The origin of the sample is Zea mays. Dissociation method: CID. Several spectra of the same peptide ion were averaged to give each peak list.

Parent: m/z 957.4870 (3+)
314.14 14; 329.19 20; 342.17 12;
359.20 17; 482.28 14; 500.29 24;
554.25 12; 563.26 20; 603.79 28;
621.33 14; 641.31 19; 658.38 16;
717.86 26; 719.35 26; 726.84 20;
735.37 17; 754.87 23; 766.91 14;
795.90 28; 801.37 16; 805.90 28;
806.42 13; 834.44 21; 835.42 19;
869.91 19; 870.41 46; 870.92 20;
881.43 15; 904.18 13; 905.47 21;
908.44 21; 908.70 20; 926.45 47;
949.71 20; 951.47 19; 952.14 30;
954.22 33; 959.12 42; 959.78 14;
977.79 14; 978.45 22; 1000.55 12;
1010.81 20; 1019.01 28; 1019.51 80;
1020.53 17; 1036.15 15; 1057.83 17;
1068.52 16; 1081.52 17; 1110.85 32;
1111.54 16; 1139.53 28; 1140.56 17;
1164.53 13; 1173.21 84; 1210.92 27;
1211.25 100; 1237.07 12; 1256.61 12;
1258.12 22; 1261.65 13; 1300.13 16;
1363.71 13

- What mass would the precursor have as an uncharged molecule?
  The calculation (m/z − 1.00728) × 3 returns 2869.439 Da.

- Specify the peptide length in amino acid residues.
  Residues: 28.

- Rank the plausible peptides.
  M[Oxidation]THAPLGSLNSVGGVATEINAVNYVSPR [near certain]

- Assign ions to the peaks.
  359.20 is y3, 621.33 is y5, 735.37 is y6, 834.44 is y7, 905.47 is y8, 1019.51 is y9, 1261.65 is y11, 766.91 is y14^2, 563.26 is b11^2, 641.31 is b13^2, 719.35 is b15^2, 754.87 is b16^2, 869.91 is b18^2, 926.45 is b19^2, 1019.01 is b21^2, 1068.52 is b22^2, 1256.61 is b25^2, 1300.13 is b26^2, 342.17 is y3-NH3, 908.44 is y18-NH3^2, 554.25 is b11-H2O^2, 603.79 is b12-H2O^2, 951.47 is p-H2O^3

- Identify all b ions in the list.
  b11, b13, b15, b16, b18, b19, b21, b22, b25 and b26.

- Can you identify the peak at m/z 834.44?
  The signal at m/z 834.44 is annotated y7: the last 7 residues (VNYVSPR), charge 1+.

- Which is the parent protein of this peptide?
  Photosystem II CP43 reaction center protein (psbC, P48187), residues 396 to 423.